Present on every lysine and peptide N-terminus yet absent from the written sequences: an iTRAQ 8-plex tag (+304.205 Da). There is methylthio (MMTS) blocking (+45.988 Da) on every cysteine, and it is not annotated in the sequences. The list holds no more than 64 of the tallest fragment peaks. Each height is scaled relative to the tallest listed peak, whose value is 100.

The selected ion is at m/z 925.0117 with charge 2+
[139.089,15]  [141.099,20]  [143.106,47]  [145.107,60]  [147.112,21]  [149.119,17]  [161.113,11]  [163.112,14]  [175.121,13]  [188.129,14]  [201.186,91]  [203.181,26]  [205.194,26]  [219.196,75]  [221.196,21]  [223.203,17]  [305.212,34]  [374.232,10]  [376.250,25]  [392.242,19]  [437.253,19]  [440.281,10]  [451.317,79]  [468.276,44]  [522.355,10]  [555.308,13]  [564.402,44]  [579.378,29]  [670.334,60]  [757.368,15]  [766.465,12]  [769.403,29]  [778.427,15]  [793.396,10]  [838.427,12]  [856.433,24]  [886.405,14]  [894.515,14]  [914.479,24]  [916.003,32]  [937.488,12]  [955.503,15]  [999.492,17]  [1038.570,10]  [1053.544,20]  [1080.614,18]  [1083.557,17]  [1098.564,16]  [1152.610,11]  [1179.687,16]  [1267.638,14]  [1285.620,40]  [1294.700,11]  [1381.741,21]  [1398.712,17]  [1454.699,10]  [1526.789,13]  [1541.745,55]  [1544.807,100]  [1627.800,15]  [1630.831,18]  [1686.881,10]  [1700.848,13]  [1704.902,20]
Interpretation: SYSDELVQTAK - 65%; SYDSELVQTAK - 30%
Peak identities, taking the likeliest candidate: y1 at 451.317, y2 at 522.355, y9 at 1294.700, b1 at 392.242, b2 at 555.308, b4 at 757.368, b5 at 886.405, b6 at 999.492, b7 at 1098.564, b10 at 1398.712, p-H2O++ at 916.003, intact tag at 305.212

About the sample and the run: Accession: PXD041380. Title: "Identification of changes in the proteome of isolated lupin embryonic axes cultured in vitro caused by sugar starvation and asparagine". Species listed for the study: Lupinus albus and Lupinus mutabilis. Experimental condition: material: embryonic axes; time: 96 h in vitro culture; medium: Heller medium. Enzyme: trypsin. Analysis was carried out on Q Exactive.